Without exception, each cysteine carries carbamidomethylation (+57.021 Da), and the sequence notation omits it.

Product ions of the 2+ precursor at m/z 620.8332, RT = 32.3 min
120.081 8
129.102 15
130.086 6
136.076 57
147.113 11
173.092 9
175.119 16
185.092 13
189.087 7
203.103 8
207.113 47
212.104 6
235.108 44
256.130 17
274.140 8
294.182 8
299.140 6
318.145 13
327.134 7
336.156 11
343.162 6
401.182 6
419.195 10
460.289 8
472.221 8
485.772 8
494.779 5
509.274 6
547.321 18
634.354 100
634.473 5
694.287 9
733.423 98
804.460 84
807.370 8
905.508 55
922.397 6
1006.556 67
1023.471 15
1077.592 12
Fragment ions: 175.119 (y1), 460.289 (y4), 547.321 (y5), 634.354 (y6), 733.423 (y7), 804.460 (y8), 905.508 (y9), 1006.556 (y10), 1077.592 (y11), 235.108 (b2), 336.156 (b3), 494.779 (y10-H2O(2+)), 318.145 (b3-H2O), 419.195 (b4-H2O), 207.113 (a2), 173.092 (internal AT), 185.092 (internal TT-H2O), 203.103 (internal TT), 256.130 (internal ATT-H2O), 274.140 (internal ATT), 136.076 (imm Y)
Match: YATTAVSSSVVR
Est. probability: 0.99
Next best: -
Calculated mass: 1239.6459 Da
Mass error: +4.8 ppm
Bond coverage: 9 of 11
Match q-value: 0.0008
Observed mass: 1239.652 Da
Order not fixed by the main ion series: S9-V11

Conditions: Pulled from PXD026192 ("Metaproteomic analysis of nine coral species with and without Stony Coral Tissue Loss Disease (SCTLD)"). Digest: trypsin. MS instrument: Orbitrap Fusion Lumos.